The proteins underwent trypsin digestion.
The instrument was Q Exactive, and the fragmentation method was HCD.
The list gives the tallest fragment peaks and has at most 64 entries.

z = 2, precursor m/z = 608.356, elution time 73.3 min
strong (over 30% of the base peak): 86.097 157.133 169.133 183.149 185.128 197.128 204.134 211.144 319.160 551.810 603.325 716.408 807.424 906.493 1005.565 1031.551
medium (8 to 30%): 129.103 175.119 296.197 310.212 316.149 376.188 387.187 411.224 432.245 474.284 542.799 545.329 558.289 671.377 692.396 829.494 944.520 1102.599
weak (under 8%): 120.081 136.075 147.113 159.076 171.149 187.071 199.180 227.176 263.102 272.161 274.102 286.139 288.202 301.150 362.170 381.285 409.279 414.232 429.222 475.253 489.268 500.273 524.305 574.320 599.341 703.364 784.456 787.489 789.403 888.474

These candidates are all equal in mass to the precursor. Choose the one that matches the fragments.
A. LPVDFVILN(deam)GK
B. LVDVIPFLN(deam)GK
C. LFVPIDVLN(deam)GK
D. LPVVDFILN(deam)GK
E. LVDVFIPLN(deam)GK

D, peptide LPVVDFILN(deam)GK. Matched fragment ions of the b and y series: 13 for A, 7 for B, 7 for C, 16 for D and 8 for E.

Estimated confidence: 0.99
Peak labels: 551.810 (y(10)++), 86.097 (immonium L/I), 906.493 (y(8)), 169.133 (int. PV-CO), 197.128 (int. PV), 211.144 (b(2)), 319.160 (y(3)), 204.134 (y(2)), 183.149 (a(2)), 807.424 (y(7)), 1005.565 (y(9)), 432.245 (y(4)), 310.212 (b(3)), 296.197 (int. PVV), 411.224 (int. PVVD), 692.396 (y(6)), 671.377 (b(6)), 558.289 (int. PVVDF), 545.329 (y(5)), 129.103 (y(1)-H2O), 376.188 (int. DFI), 147.113 (y(1)), 475.253 (int. VDFI), 381.285 (a(4)), 784.456 (b(7)), 489.268 (int. DFIL), 362.170 (int. VDF), 524.305 (b(5)), 199.180 (int. IL-CO), 409.279 (b(4)), 888.474 (y(8)-H2O), 286.139 (int. LN(deam)G), 120.081 (immonium F), 301.150 (y(3)-H2O), 599.341 (prec-H2O++), 227.176 (int. IL), 263.102 (int. DF), 414.232 (y(4)-H2O)